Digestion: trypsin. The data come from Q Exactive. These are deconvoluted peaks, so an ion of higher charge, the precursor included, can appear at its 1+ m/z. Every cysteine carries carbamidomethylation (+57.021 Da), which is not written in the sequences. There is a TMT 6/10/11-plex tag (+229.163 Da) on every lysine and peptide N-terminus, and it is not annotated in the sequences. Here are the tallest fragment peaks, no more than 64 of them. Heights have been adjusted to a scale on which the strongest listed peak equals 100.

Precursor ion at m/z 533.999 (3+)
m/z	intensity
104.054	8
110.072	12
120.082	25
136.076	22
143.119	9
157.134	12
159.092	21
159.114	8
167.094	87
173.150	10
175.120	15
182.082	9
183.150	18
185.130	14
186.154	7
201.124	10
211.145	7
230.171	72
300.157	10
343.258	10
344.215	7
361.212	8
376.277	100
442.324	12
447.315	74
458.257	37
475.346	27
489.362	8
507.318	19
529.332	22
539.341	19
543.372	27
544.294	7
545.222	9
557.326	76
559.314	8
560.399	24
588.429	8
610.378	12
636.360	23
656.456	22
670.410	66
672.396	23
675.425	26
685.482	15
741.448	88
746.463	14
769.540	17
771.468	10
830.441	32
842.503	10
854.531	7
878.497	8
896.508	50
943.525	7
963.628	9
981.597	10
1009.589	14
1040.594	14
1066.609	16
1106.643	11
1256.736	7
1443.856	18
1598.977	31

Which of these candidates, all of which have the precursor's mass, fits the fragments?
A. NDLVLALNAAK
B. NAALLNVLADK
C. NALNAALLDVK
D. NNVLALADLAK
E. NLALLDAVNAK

(D)
Count of matched b and y ions: 3 for A, 3 for B, 3 for C, 12 for D and 3 for E.

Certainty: 0.99
Identified fragments: 157.13 internal LA-CO, 185.13 internal LA, 230.17 intact tag, 300.16 internal LAD, 344.22 b1, 376.28 y1, 447.32 y2, 458.26 b2, 529.33 a3, 543.37 y3-NH3, 557.33 b3, 560.40 y3, 670.41 b4, 675.43 y4, 741.45 b5, 746.46 y5, 854.53 b6, 1040.59 b8